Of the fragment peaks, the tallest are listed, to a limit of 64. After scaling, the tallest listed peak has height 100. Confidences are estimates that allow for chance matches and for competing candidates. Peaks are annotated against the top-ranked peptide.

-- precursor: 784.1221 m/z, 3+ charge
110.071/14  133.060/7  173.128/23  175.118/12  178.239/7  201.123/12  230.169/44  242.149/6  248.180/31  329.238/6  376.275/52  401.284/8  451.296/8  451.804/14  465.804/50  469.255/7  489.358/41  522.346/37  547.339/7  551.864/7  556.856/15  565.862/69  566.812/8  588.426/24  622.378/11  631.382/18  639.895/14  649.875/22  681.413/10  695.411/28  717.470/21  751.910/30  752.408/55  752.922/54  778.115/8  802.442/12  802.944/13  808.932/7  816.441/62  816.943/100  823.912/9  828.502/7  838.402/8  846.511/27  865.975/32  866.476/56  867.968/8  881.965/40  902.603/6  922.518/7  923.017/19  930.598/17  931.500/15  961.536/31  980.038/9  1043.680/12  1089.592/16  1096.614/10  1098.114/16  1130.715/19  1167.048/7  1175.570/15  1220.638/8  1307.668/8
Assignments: y1 +K(tmt) (376.275) | y2 +I (489.358) | y3 +V (588.426) | y4 +E (717.470) | y5 +E (846.511) | y6 +D (961.536) | y7 +Q (1089.592) | y8 +M (1220.638) | y9 +S (1307.668) | b3^2 +(tmt)-K(tmt)LT (401.284) | b4 +E (930.598) | b4^2 (465.804) | b5 +L (1043.680) | b5^2 (522.346) | b6 +S (1130.715) | b6^2 (565.862) | b7^2 +M (631.382) | b8^2 +Q (695.411) | b9^2 +D (752.922) | b11^2 +EE (881.965) | b12^2 +V (931.500) | y5-18 (828.502) | b6-18^2 (556.856) | b7-18^2 (622.378) | b10-17^2 (808.932) | a4 (902.603) | precursor-18^3 (778.115) | int LS-28 (173.128) | int LS (201.123) | tag ion (230.169)
Ranking:
  (tmt)-K(tmt)LTELSMQDEEVIK(tmt) 99%
Theoretical neutral mass: 2349.3434 Da
Precursor error: +0.5 ppm
Intensity explained: 53%
Backbone bonds with an ion: 11 of 13
Protein match: Mitochondrial import inner membrane translocase subunit (TIMM10, A0ABI7ZAG0)
Protein positions: 68-81
Protein's organism: Felis catus
Measured neutral mass: 2349.344 Da
Order taken from the database: K1-T3

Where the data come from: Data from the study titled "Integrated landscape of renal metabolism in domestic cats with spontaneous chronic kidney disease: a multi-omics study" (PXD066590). The sample analysed here came from Felis catus. Sample details: material: kidney cortex. Digestion protease: trypsin. These spectra were measured on Orbitrap Fusion Lumos.